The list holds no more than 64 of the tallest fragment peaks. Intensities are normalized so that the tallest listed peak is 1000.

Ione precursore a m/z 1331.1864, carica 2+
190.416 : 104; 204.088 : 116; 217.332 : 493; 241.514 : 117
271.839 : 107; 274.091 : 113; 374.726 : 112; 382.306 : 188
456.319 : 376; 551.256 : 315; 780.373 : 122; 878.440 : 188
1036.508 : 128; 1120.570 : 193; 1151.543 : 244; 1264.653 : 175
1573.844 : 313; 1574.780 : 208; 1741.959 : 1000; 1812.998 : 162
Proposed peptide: LTLMC[Carbamidomethyl]ETAPAPLVLDLQGDLESFK, about even
Neutral mass: 2660.358 Da
Peak identities:
1151.54 y10
1264.65 y11
1573.84 y14
1741.96 y16
1813.00 y17

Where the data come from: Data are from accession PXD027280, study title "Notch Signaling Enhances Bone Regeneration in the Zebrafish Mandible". Sample organism: Danio rerio. Sample conditions: material: regenerating mandible tissue. The sample was digested using trypsin. Instrument = Q Exactive HF. Where isotope peaks gave a fragment's charge, it was converted to its singly charged m/z.